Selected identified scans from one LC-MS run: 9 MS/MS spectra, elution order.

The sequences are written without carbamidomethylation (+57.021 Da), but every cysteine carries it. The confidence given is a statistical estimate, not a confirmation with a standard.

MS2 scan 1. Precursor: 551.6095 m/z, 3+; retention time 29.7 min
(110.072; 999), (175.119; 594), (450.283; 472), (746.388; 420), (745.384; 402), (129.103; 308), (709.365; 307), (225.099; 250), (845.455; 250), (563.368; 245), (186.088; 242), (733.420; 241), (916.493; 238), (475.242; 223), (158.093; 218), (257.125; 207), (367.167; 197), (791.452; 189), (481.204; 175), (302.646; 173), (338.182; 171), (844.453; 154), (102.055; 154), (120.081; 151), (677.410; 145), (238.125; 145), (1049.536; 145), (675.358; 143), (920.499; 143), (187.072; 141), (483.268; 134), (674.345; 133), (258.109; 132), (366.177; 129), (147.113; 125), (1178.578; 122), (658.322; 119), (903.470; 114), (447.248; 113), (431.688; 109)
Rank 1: HSLHEEENNIFKR (very high)
Molecular formula: C71H109N23O23
Error: +0.0 ppm
Intensity explained: 57%
Source protein: 5-cytosine rRNA methyltransferase NSUN4 (NSUN4, Q96CB9)
What each peak is: 102.06 is E immonium | 110.07 is H immonium | 120.08 is F immonium | 158.09 is y1-NH3 | 175.12 is y1 | 225.10 is b2 | 238.13 is b4^2+ | 302.65 is b5^2+ | 338.18 is b3 | 367.17 is b6^2+ | 431.69 is b7^2+ | 447.25 is a4 | 450.28 is y3 | 475.24 is b4 | 563.37 is y4 | 658.32 is y10^2+ | 677.41 is y5 | 791.45 is y6 | 903.47 is y7-NH3 | 920.50 is y7 | 1049.54 is y8 | 1178.58 is y9
Apparently also in the isolation window: NAAVALQEER, charge 2, m/z 550.79; its peaks: 186.09 is b2 | 257.13 is b3 | 674.35 is y5 | 745.38 is y6 | 844.45 is y7

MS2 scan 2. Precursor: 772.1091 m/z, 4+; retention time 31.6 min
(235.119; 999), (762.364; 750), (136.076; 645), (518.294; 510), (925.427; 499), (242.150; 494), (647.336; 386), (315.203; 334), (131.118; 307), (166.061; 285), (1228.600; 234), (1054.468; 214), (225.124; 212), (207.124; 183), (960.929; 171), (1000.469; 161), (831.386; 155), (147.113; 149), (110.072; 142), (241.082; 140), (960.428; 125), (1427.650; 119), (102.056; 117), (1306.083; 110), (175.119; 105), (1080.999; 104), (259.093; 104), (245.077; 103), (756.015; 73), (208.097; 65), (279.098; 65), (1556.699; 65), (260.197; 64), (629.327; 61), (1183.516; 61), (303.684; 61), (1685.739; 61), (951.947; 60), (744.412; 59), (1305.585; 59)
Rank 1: LQPHPGLEKKEEEEEEEEYDEGSNLK (high)
Molecular formula: C131H201N33O53
Error: +0.8 ppm
Intensity explained: 72%
Source protein: Malectin (MLEC, Q14165)
What each peak is: 102.06 is E immonium | 110.07 is H immonium | 136.08 is Y immonium | 147.11 is y1 | 207.12 is int PH-CO | 225.12 is b2-NH3 | 235.12 is int PH | 241.08 is int EE-H2O | 242.15 is b2 | 245.08 is int DE | 259.09 is int EE | 260.20 is y2 | 279.10 is int YD | 518.29 is y5 | 629.33 is y6-H2O | 647.34 is y6 | 762.36 is y7 | 925.43 is y8 | 1054.47 is y9 | 1081.00 is b18^2+ | 1183.52 is y10 | 1305.59 is y22^2+ | 1306.08 is y22^2+ 13C

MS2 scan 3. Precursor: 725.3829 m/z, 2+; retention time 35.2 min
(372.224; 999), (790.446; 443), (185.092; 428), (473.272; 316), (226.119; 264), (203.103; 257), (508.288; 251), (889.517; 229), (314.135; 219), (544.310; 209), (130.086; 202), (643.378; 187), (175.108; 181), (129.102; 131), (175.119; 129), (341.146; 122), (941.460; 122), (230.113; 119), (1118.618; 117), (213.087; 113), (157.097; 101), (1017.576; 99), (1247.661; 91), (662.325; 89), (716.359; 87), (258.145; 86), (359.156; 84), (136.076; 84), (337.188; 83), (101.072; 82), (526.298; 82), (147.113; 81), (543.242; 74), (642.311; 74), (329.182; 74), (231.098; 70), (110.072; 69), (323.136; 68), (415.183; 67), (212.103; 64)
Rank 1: TTETQVFVATPQK (very high)
Molecular formula: C64H104N16O22
Error: +0.1 ppm
Intensity explained: 84%
Source protein: Histidine--tRNA ligase, mitochondrial (HARS2, P49590)
What each peak is: 101.07 is Q immonium | 129.10 is y1-H2O | 130.09 is y1-NH3 | 147.11 is y1 | 175.11 is a2 | 185.09 is b2-H2O | 203.10 is b2 | 212.10 is int TQ-H2O | 213.09 is int TE-H2O | 226.12 is int PQ | 230.11 is int TQ | 231.10 is int TE | 258.15 is y2-NH3 | 314.14 is b3-H2O | 329.18 is int TQV | 341.15 is int ETQ-H2O | 359.16 is int ETQ | 372.22 is y3 | 415.18 is b4-H2O | 473.27 is y4 | 526.30 is y5-H2O | 543.24 is b5-H2O | 544.31 is y5 | 642.31 is b6-H2O | 643.38 is y6 | 790.45 is y7 | 889.52 is y8 | 1017.58 is y9 | 1118.62 is y10 | 1247.66 is y11

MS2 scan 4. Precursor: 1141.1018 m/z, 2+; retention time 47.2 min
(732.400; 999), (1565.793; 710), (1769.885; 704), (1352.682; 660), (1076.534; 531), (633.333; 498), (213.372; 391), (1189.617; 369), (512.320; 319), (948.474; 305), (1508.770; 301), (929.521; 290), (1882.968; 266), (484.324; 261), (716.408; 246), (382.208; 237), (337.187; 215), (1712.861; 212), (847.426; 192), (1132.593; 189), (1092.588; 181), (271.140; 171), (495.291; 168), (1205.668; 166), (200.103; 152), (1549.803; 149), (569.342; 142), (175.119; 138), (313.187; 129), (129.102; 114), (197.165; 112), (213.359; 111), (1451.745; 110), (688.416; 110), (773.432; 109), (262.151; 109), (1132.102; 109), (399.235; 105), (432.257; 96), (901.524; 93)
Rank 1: KAAQLGFGGVYIQTDVGGSGLSR (very high)
Molecular formula: C100H161N29O32
Error: +1.2 ppm
Intensity explained: 91%
Source protein: Isobutyryl-CoA dehydrogenase, mitochondrial (ACAD8, Q9UKU7)
What each peak is: 175.12 is y1 | 200.10 is int AQ | 262.15 is y2 | 271.14 is int AAQ | 313.19 is int AQL | 382.21 is b4-NH3 | 399.24 is b4 | 432.26 is y4 | 484.32 is a5 | 495.29 is b5-NH3 | 512.32 is b5 | 569.34 is b6 | 633.33 is y7 | 688.42 is a7 | 716.41 is b7 | 732.40 is y8 | 773.43 is b8 | 847.43 is y9 | 901.52 is a10 | 929.52 is b10 | 948.47 is y10 | 1076.53 is y11 | 1092.59 is b11 | 1132.10 is precursor-H2O^2+ | 1132.59 is precursor-NH3^2+ | 1189.62 is y12 | 1205.67 is b12 | 1352.68 is y13 | 1451.75 is y14 | 1508.77 is y15 | 1549.80 is b15 | 1565.79 is y16 | 1712.86 is y17 | 1769.89 is y18 | 1882.97 is y19

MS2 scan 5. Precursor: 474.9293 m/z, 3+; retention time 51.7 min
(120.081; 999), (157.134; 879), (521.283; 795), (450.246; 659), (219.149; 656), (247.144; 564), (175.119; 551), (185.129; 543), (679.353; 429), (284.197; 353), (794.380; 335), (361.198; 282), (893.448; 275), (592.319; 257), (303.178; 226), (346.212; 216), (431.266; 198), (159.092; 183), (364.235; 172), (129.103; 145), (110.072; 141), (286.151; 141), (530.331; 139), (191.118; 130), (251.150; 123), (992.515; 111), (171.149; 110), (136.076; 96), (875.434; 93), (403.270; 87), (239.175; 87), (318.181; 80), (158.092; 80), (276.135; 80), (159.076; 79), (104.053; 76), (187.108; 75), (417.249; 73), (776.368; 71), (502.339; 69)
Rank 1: AIVFVVDSAAFQR (very high)
Molecular formula: C66H103N17O18
Error: -0.4 ppm
Intensity explained: 83%
Source protein: Signal recognition particle receptor subunit beta (SRPRB, Q9Y5M8)
What each peak is: 120.08 is F immonium | 157.13 is a2 | 158.09 is y1-NH3 | 159.08 is int SA | 175.12 is y1 | 185.13 is b2 | 219.15 is int VF-CO | 247.14 is int VF | 276.14 is int FQ | 284.20 is b3 | 286.15 is y2-NH3 | 303.18 is y2 | 346.21 is int VFV | 403.27 is a4 | 431.27 is b4 | 450.25 is y3 | 502.34 is a5 | 521.28 is y4 | 530.33 is b5 | 592.32 is y5 | 679.35 is y6 | 776.37 is y7-H2O | 794.38 is y7 | 875.43 is y8-H2O | 893.45 is y8 | 992.52 is y9

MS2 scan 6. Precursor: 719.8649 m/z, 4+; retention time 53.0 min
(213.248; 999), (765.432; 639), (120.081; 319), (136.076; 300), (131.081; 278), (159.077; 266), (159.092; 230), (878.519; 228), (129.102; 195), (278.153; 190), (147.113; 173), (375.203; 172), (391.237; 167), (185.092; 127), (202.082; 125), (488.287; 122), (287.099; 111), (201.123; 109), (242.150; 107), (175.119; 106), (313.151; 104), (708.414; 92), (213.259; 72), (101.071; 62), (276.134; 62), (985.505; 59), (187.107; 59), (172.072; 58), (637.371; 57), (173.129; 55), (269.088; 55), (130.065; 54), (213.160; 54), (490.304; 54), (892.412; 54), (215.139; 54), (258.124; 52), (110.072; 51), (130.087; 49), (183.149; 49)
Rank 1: ASNGDAWVEAHGKLYSPSQIGAFVLMK (high)
Molecular formula: C130H198N34O38S
Error: -0.8 ppm
Intensity explained: 71%
Source protein: Stress-70 protein, mitochondrial (HSPA9, P38646)
What each peak is: 101.07 is Q immonium | 110.07 is H immonium | 120.08 is F immonium | 129.10 is y1-H2O | 130.09 is y1-NH3 | 131.08 is a2 | 136.08 is Y immonium | 147.11 is y1 | 159.08 is b2 | 159.09 is W immonium | 172.07 is int NG | 185.09 is int SP | 202.08 is int SN | 213.16 is int VL | 242.15 is int QI | 258.12 is int AW | 276.13 is int GAF | 278.15 is y2 | 287.10 is int NGD | 313.15 is int PSQ | 375.20 is int GAFV | 391.24 is y3 | 490.30 is y4 | 637.37 is y5 | 708.41 is y6 | 765.43 is y7 | 878.52 is y8 | 892.41 is b17^2+

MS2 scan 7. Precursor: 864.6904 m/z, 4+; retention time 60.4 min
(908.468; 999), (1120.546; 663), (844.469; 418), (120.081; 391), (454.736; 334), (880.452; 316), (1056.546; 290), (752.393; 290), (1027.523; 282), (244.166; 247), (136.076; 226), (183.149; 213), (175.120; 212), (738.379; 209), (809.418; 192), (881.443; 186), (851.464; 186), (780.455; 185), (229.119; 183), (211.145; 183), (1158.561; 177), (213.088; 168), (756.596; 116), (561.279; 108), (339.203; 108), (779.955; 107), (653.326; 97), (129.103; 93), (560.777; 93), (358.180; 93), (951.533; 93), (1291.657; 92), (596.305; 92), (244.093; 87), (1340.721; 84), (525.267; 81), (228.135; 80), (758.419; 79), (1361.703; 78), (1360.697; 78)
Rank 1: ALQDPNVAAFMVEPIQGEAGVVVPDPGYLM(+15.99)GVR (high)
Molecular formula: C154H243N39O47S2
Error: +1.7 ppm
Intensity explained: 74%
Source protein: Ornithine aminotransferase, mitochondrial (OAT, P04181)
What each peak is: 120.08 is F immonium | 136.08 is Y immonium | 175.12 is y1 | 183.15 is int PI-CO | 211.15 is int PI | 213.09 is int DP | 228.14 is int AGV | 229.12 is int VE | 244.09 is int QD | 339.20 is int PIQ | 454.74 is y8^2+ | 525.27 is b5 | 560.78 is y10^2+ | 561.28 is y10^2+ 13C | 596.31 is int PIQGEA | 738.38 is b7 | 809.42 is b8 | 844.47 is y8-CH4SO | 880.45 is b9 | 908.47 is y8 | 1027.52 is b10 | 1056.55 is y10-CH4SO | 1120.55 is y10 | 1158.56 is b11

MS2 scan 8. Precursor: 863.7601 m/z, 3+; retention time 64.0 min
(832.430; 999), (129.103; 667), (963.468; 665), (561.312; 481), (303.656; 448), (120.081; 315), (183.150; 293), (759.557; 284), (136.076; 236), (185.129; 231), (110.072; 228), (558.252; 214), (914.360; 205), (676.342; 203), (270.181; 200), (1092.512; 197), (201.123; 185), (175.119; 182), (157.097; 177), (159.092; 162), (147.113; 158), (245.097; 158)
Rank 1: GVIPM(+15.99)NAKDLEEALEMGVDWSLR (high)
Molecular formula: C112H181N29O37S2
Error: -1.2 ppm
Intensity explained: 65%
Source protein: RNA-splicing ligase RtcB homolog (RTCB, Q9Y3I0)
What each peak is: 129.10 is a2 | 157.10 is b2 | 159.09 is W immonium | 175.12 is y1 | 185.13 is int AL | 201.12 is int SL | 245.10 is int PM(+15.99) | 270.18 is b3 | 561.31 is y4 | 676.34 is y5 | 832.43 is y7 | 963.47 is y8 | 1092.51 is y9

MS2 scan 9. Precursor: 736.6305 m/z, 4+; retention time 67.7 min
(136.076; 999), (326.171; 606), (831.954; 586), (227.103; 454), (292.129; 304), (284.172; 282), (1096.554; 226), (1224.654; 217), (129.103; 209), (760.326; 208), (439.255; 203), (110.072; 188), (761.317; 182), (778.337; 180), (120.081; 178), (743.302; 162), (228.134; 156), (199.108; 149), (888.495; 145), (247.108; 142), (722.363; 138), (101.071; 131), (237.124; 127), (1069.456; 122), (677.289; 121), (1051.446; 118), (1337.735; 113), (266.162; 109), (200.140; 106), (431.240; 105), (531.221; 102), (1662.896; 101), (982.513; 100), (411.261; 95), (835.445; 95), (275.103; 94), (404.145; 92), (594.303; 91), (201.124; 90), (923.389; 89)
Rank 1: QYEQQTYQVIPEVIKNFIQYFHK (very high)
Molecular formula: C139H203N33O38
Error: -1.3 ppm
Intensity explained: 92%
Source protein: Eukaryotic translation initiation factor 3 subunit L (EIF3L, Q9Y262)
What each peak is: 101.07 is a1 | 110.07 is H immonium | 120.08 is F immonium | 129.10 is y1-H2O | 136.08 is Y immonium | 199.11 is int PE-CO | 200.14 is int QV-CO | 227.10 is int PE | 228.13 is int QV | 266.16 is y2-H2O | 275.10 is b2-NH3 | 284.17 is y2 | 292.13 is b2 | 326.17 is int PEV | 404.15 is b3-NH3 | 431.24 is y3 | 439.26 is int VIPE | 531.22 is b4-H2O | 594.30 is y4 | 677.29 is b5 | 722.36 is y5 | 760.33 is b6-H2O | 761.32 is b6-NH3 | 778.34 is b6 | 831.95 is y13^2+ | 835.45 is y6 | 888.50 is y14^2+ | 923.39 is b7-H2O | 982.51 is y7 | 1051.45 is b8-H2O | 1069.46 is b8 | 1096.55 is y8 | 1224.65 is y9 | 1337.74 is y10 | 1662.90 is y13

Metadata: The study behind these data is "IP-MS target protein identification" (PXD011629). Monoclonal antibodies were used to immunoprecipitate their target proteins from cell culture extracts, maize or zebrafish tissue lysates. The specific bands, identified by comparison with a negative antibody control on SDS-PAGE and Western blot, were excised and analysed by LC-MS/MS to identify the antigen. Antibody cross-linked to CNBr-activated Sepharose 4B, pull-down from membrane or nuclear extracts; target band excised from Coomassie-stained SDS-PAGE, in-gel digested; LC-MS/MS on Q Exactive or LTQ Orbitrap Velos. Proteolysis was carried out with trypsin. Fragment ions were generated by HCD.